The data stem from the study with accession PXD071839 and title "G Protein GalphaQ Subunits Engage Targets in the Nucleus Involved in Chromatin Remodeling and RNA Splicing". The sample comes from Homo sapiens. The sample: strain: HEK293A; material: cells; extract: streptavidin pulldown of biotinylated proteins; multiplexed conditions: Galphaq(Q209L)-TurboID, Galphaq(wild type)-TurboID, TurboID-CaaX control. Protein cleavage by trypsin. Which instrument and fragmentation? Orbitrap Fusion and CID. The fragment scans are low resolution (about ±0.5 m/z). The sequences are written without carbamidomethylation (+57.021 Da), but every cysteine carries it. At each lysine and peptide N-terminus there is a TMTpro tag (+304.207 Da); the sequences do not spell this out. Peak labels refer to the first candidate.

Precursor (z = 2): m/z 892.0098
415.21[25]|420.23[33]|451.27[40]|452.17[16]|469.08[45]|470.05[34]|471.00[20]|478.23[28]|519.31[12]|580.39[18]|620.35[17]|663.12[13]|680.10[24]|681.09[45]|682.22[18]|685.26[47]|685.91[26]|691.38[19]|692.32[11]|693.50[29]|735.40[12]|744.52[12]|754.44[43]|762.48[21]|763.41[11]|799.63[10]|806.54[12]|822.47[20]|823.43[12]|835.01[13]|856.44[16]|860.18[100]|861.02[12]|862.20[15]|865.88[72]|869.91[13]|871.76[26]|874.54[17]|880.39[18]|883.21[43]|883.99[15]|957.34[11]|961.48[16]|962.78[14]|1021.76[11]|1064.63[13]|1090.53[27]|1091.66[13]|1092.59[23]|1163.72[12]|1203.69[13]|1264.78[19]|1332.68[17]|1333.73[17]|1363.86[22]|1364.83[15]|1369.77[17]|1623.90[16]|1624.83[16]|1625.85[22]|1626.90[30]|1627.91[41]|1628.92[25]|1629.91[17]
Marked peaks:
451.27: y1
580.39: y2
693.50: y3
822.47: y4
1092.59: y7
1163.72: y8
1264.78: y9
1363.86: y10
420.23: b1
519.31: b2
620.35: b3
691.38: b4
762.48: b5
961.48: b7
1090.53: b8
1203.69: b9
1332.68: b10
883.21: precursor-H2O++
452.17: y1 iso1
692.32: b4 iso1
763.41: b5 iso1
823.43: y4 iso1
1091.66: b8 iso1
1333.73: b10 iso1
1364.83: y10 iso1
Leading candidate: DVTAAQAELEK
Certainty: 99%
Competing matches: -
Modifications: only the fixed ones | Formula: C65[13C]14H133N15[15N]4O26 | Theoretical neutral mass: 1782.0020 Da | Precursor error: +1.7 ppm | Matched intensity: 34% | Cleavages seen: 9 of 10 | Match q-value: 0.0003 | Organism: Homo sapiens | Precursor neutral mass: 1782.005 Da | Residues whose order the peaks leave open: Q6-A7